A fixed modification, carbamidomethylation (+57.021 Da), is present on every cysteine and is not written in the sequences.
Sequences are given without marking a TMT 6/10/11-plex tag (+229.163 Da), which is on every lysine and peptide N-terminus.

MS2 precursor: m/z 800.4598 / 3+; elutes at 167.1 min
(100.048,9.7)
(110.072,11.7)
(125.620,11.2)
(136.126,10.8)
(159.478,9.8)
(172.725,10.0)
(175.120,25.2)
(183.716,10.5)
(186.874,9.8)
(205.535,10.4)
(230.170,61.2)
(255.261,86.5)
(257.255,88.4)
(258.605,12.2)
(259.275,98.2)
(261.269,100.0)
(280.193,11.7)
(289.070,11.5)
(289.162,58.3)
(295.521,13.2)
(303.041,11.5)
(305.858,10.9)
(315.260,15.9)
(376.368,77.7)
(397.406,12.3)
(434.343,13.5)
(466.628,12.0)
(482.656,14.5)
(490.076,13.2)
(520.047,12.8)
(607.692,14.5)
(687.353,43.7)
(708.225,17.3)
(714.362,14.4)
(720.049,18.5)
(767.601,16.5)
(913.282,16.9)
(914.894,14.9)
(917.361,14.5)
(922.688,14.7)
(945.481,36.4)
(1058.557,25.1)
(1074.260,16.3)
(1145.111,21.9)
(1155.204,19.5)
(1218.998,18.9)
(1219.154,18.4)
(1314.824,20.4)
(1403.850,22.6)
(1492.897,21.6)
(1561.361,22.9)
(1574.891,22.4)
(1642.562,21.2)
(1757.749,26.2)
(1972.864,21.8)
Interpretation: INDDLALKINSLNLDNR
Estimated confidence: 90%
PTMs: only the fixed ones | Elemental formula: C98[13C]8H181N27[15N]2O33 | Cleavages seen: 5 of 16 | Source protein: Tektin (MGAL_10B039022, A0A8B6CY60) | Protein's organism: Mytilus galloprovincialis
Explained peaks:
* 175.120 = y1
* 230.170 = cleaved tag
* 289.162 = y2
* 315.260 = a1
* 687.353 = b4
* 945.481 = y8
* 1058.557 = y9

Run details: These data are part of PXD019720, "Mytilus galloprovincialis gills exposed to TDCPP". The biological source of the sample is Mytilus galloprovincialis. Sample details: run type: fraction series; material: gills; mixed conditions: control, solvent control (acetone) and TDCPP 10 µg/L at 7 and 28 days; extract: high pH reversed-phase peptide fraction; fraction: fraction 6. Digest: trypsin. The instrument in this experiment was LTQ Orbitrap Elite.